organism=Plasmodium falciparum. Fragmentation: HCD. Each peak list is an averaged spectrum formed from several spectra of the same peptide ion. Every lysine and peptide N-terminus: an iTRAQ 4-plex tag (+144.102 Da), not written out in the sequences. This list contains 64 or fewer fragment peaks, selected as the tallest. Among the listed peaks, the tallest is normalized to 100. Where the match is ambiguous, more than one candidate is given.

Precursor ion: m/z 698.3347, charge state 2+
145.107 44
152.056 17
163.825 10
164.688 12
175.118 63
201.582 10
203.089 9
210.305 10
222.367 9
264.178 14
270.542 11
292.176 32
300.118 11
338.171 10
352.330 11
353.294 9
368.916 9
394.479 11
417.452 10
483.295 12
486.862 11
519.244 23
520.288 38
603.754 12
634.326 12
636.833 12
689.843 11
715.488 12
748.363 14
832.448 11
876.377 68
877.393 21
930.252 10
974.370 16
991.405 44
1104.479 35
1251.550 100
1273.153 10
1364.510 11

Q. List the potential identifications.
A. FLDNNETQDR [99%]

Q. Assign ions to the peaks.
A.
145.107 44 cleaved tag
152.056 17 unassigned
163.825 10 unassigned
164.688 12 unassigned
175.118 63 y1
201.582 10 unassigned
203.089 9 unassigned
210.305 10 unassigned
222.367 9 unassigned
264.178 14 a1
270.542 11 unassigned
292.176 32 b1
300.118 11 unassigned
338.171 10 unassigned
352.330 11 unassigned
353.294 9 unassigned
368.916 9 unassigned
394.479 11 unassigned
417.452 10 unassigned
483.295 12 unassigned
486.862 11 unassigned
519.244 23 y4
520.288 38 b3
603.754 12 unassigned
634.326 12 b4
636.833 12 unassigned
689.843 11 unassigned
715.488 12 unassigned
748.363 14 b5
832.448 11 unassigned
876.377 68 y7
877.393 21 b6
930.252 10 unassigned
974.370 16 y8-NH3
991.405 44 y8
1104.479 35 y9
1251.550 100 unassigned
1273.153 10 unassigned
1364.510 11 unassigned

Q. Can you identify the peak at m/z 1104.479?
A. The ion observed at m/z 1104.479 is y9. It represents the last 9 residues (LDNNETQDR), charge 1+.